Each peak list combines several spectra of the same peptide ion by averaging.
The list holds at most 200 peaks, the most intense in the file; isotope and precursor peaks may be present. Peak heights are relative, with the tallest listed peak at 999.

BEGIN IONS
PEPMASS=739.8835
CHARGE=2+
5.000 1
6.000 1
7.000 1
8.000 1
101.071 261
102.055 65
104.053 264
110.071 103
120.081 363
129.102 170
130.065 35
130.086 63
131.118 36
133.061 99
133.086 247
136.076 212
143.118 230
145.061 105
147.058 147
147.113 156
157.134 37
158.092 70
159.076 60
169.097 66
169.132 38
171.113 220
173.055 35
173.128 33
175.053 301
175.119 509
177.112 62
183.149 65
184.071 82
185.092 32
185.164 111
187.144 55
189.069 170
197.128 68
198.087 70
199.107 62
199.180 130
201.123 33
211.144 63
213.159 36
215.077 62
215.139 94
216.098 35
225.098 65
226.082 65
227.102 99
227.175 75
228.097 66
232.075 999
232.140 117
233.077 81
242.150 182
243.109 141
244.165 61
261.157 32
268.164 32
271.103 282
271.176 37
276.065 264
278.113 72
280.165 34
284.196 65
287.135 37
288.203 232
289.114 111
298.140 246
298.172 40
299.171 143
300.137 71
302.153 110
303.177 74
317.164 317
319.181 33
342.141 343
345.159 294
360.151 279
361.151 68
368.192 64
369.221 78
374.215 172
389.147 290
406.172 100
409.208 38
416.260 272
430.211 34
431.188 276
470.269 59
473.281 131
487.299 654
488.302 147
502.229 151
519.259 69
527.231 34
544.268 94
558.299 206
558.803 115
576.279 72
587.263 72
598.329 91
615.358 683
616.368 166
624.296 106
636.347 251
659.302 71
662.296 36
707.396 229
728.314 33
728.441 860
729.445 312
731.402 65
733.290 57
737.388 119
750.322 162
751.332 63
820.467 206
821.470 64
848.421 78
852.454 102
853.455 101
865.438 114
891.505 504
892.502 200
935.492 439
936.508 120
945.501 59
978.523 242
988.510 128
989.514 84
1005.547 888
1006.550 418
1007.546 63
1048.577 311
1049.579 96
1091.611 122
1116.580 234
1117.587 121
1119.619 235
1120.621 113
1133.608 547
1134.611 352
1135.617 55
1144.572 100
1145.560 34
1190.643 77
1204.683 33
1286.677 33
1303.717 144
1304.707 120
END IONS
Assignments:
m/z 175.119: y1
m/z 232.140: y2
m/z 303.177: y3
m/z 374.215: y4
m/z 473.281: y5
m/z 636.347: y6
m/z 820.467: y8
m/z 935.492: y9
m/z 1048.577: y10
m/z 1119.619: y11
m/z 1190.643: y12
m/z 159.076: b2
m/z 289.114: b3
m/z 360.151: b4
m/z 431.188: b5
m/z 544.268: b6
m/z 659.302: b7
m/z 158.092: y1-NH3
m/z 271.103: b3-H2O
m/z 342.141: b4-H2O
m/z 242.150: VAA internal
m/z 299.171: VAAG internal
m/z 136.076: Y immonium
m/z 361.151: b4+i
m/z 821.470: y8+i
m/z 936.508: y9+i
m/z 1049.579: y10+i
m/z 1120.621: y11+i
Hits: {"TGS[+43.0058]AALDLAYVAAGR": "99%"}
Molecular formula: C63H103N19O22
Theoretical neutral mass: 1477.7525 Da
Explained intensity: 22%
Backbone bonds with an ion: 12 of 14
Protein: Nus factor SuhB (suhB, P0ADG4)
Taxon: Escherichia coli
Order not shown by the fragments: T1-G2, L8-A9

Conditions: The sample was sourced from Escherichia coli. Which fragmentation method? HCD.